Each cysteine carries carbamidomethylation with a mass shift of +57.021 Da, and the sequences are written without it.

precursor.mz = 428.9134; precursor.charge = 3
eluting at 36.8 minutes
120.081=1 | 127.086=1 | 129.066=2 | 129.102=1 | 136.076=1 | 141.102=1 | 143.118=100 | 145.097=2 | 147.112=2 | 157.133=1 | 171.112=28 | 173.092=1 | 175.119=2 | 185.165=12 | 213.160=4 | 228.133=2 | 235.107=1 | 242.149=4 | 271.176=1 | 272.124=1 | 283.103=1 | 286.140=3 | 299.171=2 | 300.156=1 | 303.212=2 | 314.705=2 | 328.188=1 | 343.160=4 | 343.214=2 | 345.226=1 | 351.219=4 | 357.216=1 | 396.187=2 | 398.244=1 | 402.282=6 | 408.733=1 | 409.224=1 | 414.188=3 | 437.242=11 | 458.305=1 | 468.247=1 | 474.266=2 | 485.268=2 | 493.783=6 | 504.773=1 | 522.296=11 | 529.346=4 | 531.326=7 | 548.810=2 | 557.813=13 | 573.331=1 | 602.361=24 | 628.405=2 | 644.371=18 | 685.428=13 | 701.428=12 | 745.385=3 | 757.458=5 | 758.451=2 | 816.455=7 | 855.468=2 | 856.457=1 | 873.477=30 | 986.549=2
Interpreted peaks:
ion	m/z
a2	143.118
y8	873.477
b2	171.112
y5	602.361
y11^2	557.813
y6	701.428
y8^2	437.242
y10^2	522.296
y7	816.455
y4	531.326
y3	402.282
y9^2	493.783
b3	242.149
int GLGD	343.160
y6^2	351.219
int LGD	286.140
int GLG	228.133
y1	147.112
y11-H2O^2	548.810
int AG	129.066
y2	303.212
b4	299.171
y9-NH3^2	485.268
y8-H2O	855.468
y7^2	408.733
y1-H2O	129.102
int GDV	272.124
a4	271.176
y8-NH3	856.457
int VAE	300.156
ID: GLAGLGDVAEVRK
Confidence: 50%
Competing matches: GIAGLGDVAEVRK, 50%

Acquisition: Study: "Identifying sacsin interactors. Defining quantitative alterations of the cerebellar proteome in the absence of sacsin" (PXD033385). Species listed for the study: Homo sapiens and Mus musculus. Sample conditions: strain: C57BL/6; material: cerebellum; genotype: Sacs knockout; extract: whole tissue lysate (8 M urea); method: Orbitrap Exploris 480. The digest was prepared with trypsin. Fragmentation mode: HCD.